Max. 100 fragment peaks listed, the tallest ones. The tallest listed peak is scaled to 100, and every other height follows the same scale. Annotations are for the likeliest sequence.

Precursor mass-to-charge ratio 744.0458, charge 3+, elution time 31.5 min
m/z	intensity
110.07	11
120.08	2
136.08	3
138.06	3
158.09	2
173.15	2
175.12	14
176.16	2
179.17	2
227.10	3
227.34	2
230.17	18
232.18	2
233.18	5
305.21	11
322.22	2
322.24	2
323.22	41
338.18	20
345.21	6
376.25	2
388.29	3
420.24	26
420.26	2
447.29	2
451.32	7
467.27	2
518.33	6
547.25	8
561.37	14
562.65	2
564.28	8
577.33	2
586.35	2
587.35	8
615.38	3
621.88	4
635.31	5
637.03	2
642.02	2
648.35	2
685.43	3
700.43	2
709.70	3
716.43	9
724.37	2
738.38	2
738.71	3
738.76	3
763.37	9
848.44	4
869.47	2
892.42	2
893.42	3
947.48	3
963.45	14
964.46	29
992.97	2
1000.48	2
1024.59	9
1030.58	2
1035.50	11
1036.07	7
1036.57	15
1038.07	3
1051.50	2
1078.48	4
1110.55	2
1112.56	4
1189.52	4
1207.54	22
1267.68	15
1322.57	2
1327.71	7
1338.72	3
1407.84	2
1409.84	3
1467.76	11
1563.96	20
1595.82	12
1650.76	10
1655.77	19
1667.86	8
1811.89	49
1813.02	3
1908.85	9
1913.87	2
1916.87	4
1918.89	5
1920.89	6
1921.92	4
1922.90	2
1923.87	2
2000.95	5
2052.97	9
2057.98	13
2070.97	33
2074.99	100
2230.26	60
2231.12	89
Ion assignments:
- immonium Y, 136.08
- y1-NH3, 158.09
- y1, 175.12
- whole tag, 305.21
- y2, 338.18
- b1, 420.24
- y4-NH3, 547.25
- y4, 564.28
- y5, 635.31
- y6, 763.37
- y7, 892.42
- y8, 963.45
- b4, 1024.59
- y9, 1078.48
- y10-NH3, 1189.52
- b6, 1267.68
- b7, 1338.72
- b8, 1467.76
- b9, 1595.82
ID: (tmtpro)-N(deam)GK(tmtpro)DQDAEQAPEYR
Est. probability: 99%
Mods: a TMTpro tag on the N-terminus, deamidation on N1 and a TMTpro tag on K3
Monoisotopic mass: 2229.1159 Da
Precursor mass error: -0.1 ppm
Source protein: Myelin-oligodendrocyte glycoprotein (Mog, Q63345)
Observed mass: 2229.116 Da
Residues the ladder does not order: G2-D4, P11-E12

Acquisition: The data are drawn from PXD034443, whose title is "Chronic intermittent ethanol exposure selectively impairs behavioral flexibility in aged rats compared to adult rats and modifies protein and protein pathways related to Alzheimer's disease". This one is from Rattus norvegicus. Experimental condition: material: hippocampus; time: young adult (8 weeks old at start); tmt mix: ethanol gavage and water gavage rats; fraction: 19. Protease: trypsin. Acquisition instrument: Q Exactive HF.